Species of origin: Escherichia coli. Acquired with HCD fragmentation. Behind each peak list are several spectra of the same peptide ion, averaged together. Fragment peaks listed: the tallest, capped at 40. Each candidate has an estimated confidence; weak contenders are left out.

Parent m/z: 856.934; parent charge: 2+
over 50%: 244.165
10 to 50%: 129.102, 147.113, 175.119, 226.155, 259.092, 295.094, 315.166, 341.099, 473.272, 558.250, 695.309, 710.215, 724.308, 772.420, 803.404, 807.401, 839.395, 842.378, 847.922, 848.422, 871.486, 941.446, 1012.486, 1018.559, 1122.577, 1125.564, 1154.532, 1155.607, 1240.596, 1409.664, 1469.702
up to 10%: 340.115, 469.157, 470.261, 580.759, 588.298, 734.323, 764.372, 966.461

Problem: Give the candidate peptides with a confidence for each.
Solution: GKEQDHFVALDTQPK - 0.99

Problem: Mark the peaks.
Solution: 129.10 is y1-H2O; 147.11 is y1; 226.16 is y2-H2O; 244.17 is y2; 315.17 is b3; 473.27 is y4; 558.25 is b5; 588.30 is y5; 695.31 is b6; 764.37 is y13++; 772.42 is y7; 842.38 is b7; 847.92 is precursor-H2O++; 848.42 is precursor-NH3++; 871.49 is y8; 941.45 is b8; 1012.49 is b9; 1018.56 is y9; 1125.56 is b10; 1155.61 is y10; 1240.60 is b11; 1469.70 is b13

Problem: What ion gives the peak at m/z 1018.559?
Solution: You are looking at y9 at m/z 1018.559, which corresponds to the last 9 residues (FVALDTQPK), charge 1+.